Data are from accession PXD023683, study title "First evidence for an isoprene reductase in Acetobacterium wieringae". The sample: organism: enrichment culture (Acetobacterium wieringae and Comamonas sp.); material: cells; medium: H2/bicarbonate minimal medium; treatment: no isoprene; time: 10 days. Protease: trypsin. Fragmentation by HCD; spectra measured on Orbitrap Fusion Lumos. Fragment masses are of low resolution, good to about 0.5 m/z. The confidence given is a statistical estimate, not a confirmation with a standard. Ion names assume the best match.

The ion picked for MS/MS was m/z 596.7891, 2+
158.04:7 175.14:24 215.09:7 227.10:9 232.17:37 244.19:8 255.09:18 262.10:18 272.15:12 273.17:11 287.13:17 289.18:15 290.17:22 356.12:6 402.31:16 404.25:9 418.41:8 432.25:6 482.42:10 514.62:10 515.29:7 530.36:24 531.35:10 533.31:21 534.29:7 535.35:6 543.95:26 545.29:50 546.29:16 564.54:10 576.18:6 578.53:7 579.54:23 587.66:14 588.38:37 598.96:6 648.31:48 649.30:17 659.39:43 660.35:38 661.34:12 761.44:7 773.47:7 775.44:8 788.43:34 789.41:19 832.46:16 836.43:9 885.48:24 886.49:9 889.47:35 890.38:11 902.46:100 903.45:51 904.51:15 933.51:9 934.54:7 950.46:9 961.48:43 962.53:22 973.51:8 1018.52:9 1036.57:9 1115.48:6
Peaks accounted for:
y(1)-NH3 158.04
y(1) 175.14
y(2)-NH3 215.09
y(2) 232.17
b(2)-NH3 287.13
b(3) 418.41
y(4) 432.25
b(4)-H2O 515.29
b(4) 533.31
b(4) isotope 534.29
y(5) 545.29
y(5) isotope 546.29
p-H2O^2 587.66
b(5) 648.31
b(5) isotope 649.30
y(6) 660.35
y(6) isotope 661.34
b(6) 761.44
y(7) 775.44
b(7) 832.46
y(8) 889.47
y(8) isotope 890.38
a(8) 933.51
b(8) 961.48
b(8) isotope 962.53
b(9) 1018.52
Call: FRNDDLAEGR (99%)
Modifications: none
Molecular formula: C49H77N17O18
Monoisotopic mass: 1191.5632 Da
Cleavages seen: 8 of 9
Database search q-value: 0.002
Residues the ladder does not order: F1-R2